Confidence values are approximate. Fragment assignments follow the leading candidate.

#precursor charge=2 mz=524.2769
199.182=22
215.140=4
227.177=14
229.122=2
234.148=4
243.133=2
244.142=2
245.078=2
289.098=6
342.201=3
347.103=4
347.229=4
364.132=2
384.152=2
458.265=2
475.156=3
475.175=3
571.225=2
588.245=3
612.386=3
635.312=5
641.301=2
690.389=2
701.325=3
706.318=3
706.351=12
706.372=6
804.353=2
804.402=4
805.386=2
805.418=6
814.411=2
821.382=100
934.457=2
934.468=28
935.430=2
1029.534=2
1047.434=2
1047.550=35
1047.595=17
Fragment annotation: 821.382: y7 | 1047.550: prec | 934.468: y8 | 199.182: a2 | 227.177: b2 | 706.351: y6 | 289.098: C[+57.0215]Q internal | 635.312: y5 | 234.148: y2 | 347.103: DAC[+57.0215] internal | 347.229: y3 | 701.325: b6 | 475.156: DAC[+57.0215]Q internal | 342.201: b3 | 458.265: y4-NH3 | 804.353: y7-NH3 | 814.411: b7
Peptide candidates:
1) ILDAC[+57.0215]QLSK: near certain, 99%
Mods: carbamidomethylation on C5 | Monoisotopic mass: 1046.5430 Da | Precursor error: -3.6 ppm | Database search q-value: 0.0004

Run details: Source organism: Taenia hydatigena. The peptides result from digestion with trypsin. The instrument in this experiment was TripleTOF 5600.